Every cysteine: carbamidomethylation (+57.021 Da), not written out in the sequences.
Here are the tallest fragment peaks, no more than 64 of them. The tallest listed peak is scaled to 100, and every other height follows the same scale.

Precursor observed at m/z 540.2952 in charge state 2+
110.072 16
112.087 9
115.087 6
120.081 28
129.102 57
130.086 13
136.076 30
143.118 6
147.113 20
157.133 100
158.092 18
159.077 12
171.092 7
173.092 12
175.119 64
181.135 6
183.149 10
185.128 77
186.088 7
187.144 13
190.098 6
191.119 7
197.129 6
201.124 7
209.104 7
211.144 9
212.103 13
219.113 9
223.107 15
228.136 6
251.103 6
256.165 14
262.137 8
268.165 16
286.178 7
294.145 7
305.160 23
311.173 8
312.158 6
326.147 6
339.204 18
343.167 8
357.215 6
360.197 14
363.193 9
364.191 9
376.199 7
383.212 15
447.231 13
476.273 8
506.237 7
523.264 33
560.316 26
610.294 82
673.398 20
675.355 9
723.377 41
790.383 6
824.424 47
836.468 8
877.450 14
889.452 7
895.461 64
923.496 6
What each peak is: 175.12 (y1 +R), 360.20 (y3 +GQ), 523.26 (y4 +Y), 610.29 (y5 +S), 723.38 (y6 +I), 824.42 (y7 +T), 895.46 (y8 +A), 185.13 (b2 +AL), 256.17 (b3 +A), 357.22 (b4 +T), 158.09 (y1-NH3), 506.24 (y4-NH3), 877.45 (y8-H2O), 339.20 (b4-H2O), 157.13 (a2), 173.09 (int. AT), 186.09 (int. GQ), 201.12 (int. IS), 223.11 (int. SY-CO), 251.10 (int. SY), 268.17 (int. LAT-H2O), 286.18 (int. LAT), 112.09 (imm. R-NH3), 136.08 (imm. Y)
Peptide call: ALATISYGQR 99%
PTMs: none; Molecular formula: C47H78N14O15; Matched intensity: 60%; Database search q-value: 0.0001; From protein: ATP-dependent RNA helicase mrh4, mitochondrial (drh-15, Q7SBR1); Observed mass: 1078.576 Da; Order taken from the database: A1-L2, G8-Q9

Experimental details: Species sampled: Neurospora crassa. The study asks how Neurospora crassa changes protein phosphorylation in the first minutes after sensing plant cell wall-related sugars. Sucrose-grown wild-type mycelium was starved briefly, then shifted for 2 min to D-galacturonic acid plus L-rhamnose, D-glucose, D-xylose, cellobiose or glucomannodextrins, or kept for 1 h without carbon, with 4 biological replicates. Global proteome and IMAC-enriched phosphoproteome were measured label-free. The sample: strain: FGSC 2489; genotype: wild type; medium: Vogel's salts, pre-grown on 2% sucrose; treatment: glucomannodextrins; dose: 2 mM; time: 2 minute. The protease used was trypsin. Acquisition was done on Q Exactive.